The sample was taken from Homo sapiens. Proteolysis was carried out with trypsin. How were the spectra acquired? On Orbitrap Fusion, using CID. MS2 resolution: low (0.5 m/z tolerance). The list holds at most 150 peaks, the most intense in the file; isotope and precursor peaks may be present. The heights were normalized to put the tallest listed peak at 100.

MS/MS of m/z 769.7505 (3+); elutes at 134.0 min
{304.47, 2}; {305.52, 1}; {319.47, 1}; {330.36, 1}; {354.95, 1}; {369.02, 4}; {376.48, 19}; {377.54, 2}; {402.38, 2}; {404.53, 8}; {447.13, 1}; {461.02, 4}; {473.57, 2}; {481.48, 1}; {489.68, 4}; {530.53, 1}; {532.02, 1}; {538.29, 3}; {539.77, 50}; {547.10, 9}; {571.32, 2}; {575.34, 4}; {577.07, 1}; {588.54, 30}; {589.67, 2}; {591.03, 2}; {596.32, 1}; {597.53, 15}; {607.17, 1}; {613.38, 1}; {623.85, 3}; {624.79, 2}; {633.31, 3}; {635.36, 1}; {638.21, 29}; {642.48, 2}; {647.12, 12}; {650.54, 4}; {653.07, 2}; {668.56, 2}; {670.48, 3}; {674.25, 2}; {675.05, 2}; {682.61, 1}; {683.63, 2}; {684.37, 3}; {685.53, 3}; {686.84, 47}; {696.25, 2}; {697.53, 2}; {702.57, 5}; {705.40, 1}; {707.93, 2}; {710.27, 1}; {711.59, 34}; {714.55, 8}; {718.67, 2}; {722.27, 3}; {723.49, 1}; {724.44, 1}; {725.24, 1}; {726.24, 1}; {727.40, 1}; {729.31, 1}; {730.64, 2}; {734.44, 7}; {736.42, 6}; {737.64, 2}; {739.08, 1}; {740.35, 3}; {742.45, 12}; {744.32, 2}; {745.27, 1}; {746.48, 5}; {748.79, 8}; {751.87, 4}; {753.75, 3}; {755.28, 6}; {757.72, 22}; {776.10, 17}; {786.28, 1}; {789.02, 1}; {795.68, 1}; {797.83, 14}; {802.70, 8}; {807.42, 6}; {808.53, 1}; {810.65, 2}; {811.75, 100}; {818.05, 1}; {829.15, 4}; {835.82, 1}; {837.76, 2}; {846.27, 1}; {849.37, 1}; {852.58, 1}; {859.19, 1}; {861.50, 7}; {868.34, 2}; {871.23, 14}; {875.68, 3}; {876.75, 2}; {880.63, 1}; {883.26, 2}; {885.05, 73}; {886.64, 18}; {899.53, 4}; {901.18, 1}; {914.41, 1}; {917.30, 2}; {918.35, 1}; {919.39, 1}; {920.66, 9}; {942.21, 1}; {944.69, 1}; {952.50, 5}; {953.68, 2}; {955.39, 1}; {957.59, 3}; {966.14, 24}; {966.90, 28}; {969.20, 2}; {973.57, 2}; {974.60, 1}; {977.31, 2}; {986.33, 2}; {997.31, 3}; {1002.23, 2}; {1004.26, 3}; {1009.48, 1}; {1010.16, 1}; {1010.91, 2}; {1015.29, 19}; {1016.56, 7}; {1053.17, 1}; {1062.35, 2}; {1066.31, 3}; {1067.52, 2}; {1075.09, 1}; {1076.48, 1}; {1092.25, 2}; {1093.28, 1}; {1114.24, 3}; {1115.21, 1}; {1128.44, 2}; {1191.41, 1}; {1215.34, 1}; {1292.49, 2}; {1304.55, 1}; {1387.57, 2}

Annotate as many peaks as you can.
376.48 is y1, 539.77 is y2, 686.84 is y3, 757.72 is y4, 886.64 is y5, 369.02 is b5++, 404.53 is b6++, 920.66 is b7, 461.02 is b7++, 489.68 is b8++, 547.10 is b9++, 597.53 is b10++, 647.12 is b11++, 711.59 is b12++, 776.10 is b13++, 811.75 is b14++, 885.05 is b15++, 966.90 is b16++, 668.56 is y3-H2O, 588.54 is b10-H2O++, 638.21 is b11-H2O++, 802.70 is b14-H2O++, 377.54 is y1 isotope

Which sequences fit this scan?
- [TMT6plex]-NHGVVALGDTVEEAFYK[TMT6plex] (confident)

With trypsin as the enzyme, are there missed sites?
Count: 0.

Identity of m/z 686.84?
At m/z 686.84 the ion is y3, which denotes the last 3 residues (FYK), charge 1+.

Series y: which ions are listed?
y1, y2, y3, y4 and y5.

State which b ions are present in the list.
b5, b6, b7, b8, b9, b10, b11, b12, b13, b14, b15 and b16.